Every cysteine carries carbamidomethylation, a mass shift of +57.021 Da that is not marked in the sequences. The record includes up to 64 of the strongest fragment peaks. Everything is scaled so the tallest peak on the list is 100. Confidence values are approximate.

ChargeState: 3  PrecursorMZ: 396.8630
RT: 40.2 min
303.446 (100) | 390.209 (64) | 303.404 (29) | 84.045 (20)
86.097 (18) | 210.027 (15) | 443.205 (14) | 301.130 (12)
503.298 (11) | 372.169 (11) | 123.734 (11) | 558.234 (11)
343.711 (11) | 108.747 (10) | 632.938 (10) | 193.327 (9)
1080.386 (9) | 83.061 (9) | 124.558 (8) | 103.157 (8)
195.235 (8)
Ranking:
- HYAADQINTR [near certain]
Modified residues: none | Molecular formula: C50H77N17O17 | Precursor error: -1.0 ppm | Measured neutral mass: 1187.567 Da
Interpreted peaks: imm(Q-NH3) at 84.045, imm(L/I) at 86.097, b(2) at 301.130, b(3) at 372.169, y(3) at 390.209, b(4) at 443.205, y(4) at 503.298, b(5) at 558.234

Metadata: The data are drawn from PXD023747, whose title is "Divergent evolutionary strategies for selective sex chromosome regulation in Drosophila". Species of origin: Drosophila virilis. The study asks how the dosage compensation complex selects X-chromosome binding sites in Drosophila virilis compared with D. melanogaster. FLAG-tagged virilis MSL2 was affinity-purified and its interacting proteins identified by label-free mass spectrometry against FLAG-only control pull-downs, with 4 biological replicates each. Sample conditions: treatment: FLAG-only control pull-down; extract: anti-FLAG affinity purification, on-bead tryptic digest. Cleaved with trypsin. These are HCD spectra acquired on Q Exactive HF.